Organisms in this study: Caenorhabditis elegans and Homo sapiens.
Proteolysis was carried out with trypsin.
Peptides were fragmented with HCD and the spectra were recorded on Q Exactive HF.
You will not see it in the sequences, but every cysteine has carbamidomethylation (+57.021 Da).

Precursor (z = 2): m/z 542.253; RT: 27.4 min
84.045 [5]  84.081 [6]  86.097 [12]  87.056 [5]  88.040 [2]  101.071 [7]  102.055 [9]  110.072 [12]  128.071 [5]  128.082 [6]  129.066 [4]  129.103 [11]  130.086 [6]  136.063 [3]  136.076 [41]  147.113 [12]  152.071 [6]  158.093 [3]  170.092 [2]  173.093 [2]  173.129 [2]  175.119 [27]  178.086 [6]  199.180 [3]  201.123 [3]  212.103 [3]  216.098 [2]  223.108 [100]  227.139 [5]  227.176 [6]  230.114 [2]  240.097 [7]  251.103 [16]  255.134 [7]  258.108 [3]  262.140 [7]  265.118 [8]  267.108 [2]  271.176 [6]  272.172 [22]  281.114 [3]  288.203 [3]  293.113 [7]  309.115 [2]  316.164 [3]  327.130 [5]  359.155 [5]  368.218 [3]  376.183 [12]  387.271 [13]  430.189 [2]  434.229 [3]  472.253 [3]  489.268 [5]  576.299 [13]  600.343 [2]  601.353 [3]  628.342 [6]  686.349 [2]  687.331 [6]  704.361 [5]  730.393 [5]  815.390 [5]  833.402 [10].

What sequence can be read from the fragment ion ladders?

Precursor m/z 542.253 at 2+ works out to 1082.491 Da neutral mass.

y ladder as read from the C-terminus, with water plus a proton (19.018) as the base:
y1 147.113: +128.095 = K
y2 262.140: +115.027 = D
y3 376.183: +114.043 = N
y4 489.268: +113.085 = L/I
y5 576.299: +87.031 = S
y6 704.361: +128.062 = Q
y7 833.402: +129.041 = E
Delta (MH+ - last y): 250.10 = perhaps S + Y (order unknown)

Sequence with mass gaps: [250.10]EQSLNDK. L stands for leucine or isoleucine, which have the same mass.

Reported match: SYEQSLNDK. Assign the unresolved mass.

250.10 Da is SY, whose residues add up to 250.095.
The peptide's calculated mass is 1082.488 Da.

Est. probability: 99%
Ions assigned:
223.108,a2
136.076,imm. Y
251.103,b2
576.299,y5
147.113,y1
376.183,y3
86.097,imm. L/I
129.103,y1-H2O
833.402,y7
102.055,imm. E
265.118,int. YE-CO
262.140,y2
293.113,int. YE
101.071,imm. Q
240.097,int. EQ-H2O
687.331,y6-NH3
84.081,imm. K-NH3
130.086,y1-NH3
84.045,imm. E-H2O
815.390,y7-H2O
87.056,imm. N
359.155,y3-NH3
489.268,y4
704.361,y6
258.108,int. EQ
201.123,int. SL
230.114,int. EQ-CO
686.349,y6-H2O
173.129,int. SL-CO
88.040,imm. D
216.098,int. QS